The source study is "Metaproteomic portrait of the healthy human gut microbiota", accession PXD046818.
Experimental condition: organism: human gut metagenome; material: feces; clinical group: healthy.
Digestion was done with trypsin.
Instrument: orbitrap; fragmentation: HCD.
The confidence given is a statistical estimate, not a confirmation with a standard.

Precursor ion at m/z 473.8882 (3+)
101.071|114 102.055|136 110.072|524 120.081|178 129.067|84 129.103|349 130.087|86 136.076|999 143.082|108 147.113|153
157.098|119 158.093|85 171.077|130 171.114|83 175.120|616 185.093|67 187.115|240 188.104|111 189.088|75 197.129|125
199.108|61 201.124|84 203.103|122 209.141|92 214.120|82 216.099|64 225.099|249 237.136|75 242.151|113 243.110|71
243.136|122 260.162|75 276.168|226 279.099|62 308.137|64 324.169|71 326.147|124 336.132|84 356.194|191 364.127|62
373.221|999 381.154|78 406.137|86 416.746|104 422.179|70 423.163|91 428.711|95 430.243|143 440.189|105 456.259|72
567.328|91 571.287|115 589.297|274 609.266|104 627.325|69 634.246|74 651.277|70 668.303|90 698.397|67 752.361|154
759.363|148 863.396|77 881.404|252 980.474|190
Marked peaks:
mz,ion
102.055,imm. E
110.072,imm. H
136.076,imm. Y
158.093,y1-NH3
171.077,internal-TS-H2O
171.114,internal-TP-CO
175.120,y1
187.115,y3 2+
188.104,a2
189.088,internal-TS
199.108,internal-TP
209.141,internal-HV-CO
216.099,b2
225.099,internal-SH
237.136,internal-HV
276.168,y2
279.099,internal-YD
308.137,internal-TSH-H2O
324.169,internal-SHV
326.147,internal-TSH
356.194,y3-NH3
373.221,y3
422.179,b4-H2O
423.163,b4-NH3
440.189,b4
456.259,y4-H2O
571.287,y5-H2O
589.297,y5
651.277,b6-NH3
668.303,b6
752.361,y6
863.396,y7-H2O
881.404,y7
980.474,y8
Suggested sequence: NTSHVEYDTPTR (0.99)
Mods: none
Error: +0.1 ppm
Cleavages seen: 8 of 11
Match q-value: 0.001
Observed mass: 1418.643 Da
Termini: one end was not made by the enzyme